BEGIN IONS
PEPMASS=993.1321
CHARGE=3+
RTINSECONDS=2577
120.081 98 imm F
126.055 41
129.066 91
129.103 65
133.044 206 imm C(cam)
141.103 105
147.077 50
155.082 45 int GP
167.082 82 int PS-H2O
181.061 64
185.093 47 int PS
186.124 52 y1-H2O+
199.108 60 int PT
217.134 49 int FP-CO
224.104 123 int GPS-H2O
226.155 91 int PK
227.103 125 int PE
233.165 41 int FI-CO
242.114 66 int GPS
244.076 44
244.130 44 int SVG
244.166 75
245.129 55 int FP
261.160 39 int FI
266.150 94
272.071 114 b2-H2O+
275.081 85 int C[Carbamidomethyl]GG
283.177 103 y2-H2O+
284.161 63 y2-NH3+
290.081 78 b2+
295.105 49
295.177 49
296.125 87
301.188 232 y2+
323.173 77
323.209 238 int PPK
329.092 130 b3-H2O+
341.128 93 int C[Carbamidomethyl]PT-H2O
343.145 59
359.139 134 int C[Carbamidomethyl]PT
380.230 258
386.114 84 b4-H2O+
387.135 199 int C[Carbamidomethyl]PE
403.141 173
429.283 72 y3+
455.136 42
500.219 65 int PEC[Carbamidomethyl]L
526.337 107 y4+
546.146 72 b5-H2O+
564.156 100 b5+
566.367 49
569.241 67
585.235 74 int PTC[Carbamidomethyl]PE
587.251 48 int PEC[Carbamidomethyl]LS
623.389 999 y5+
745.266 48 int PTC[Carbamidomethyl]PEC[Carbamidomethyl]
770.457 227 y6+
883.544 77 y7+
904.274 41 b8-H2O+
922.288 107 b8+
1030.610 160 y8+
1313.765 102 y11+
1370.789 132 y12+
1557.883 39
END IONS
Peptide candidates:
1. EC[Carbamidomethyl]GGC[Carbamidomethyl]PTC[Carbamidomethyl]PEC[Carbamidomethyl]LSVGPSVFIFPPKPK[Carbamidomethyl] - 0.20
2. EC[Carbamidomethyl]GGC[Carbamidomethyl]PTC[Carbamidomethyl]PEC[Carbamidomethyl]LSVGPSVFIFPPK[Carbamidomethyl]PK - 0.15
Positional isomers that this scan does not fully resolve.
Observed mass: 2976.374 Da

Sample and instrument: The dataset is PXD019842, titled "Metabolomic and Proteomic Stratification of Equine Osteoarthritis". Species sampled: Equus caballus. Sample details: material: synovial fluid; extract: native (no depletion). Protease used: trypsin. Instrument = Q Exactive.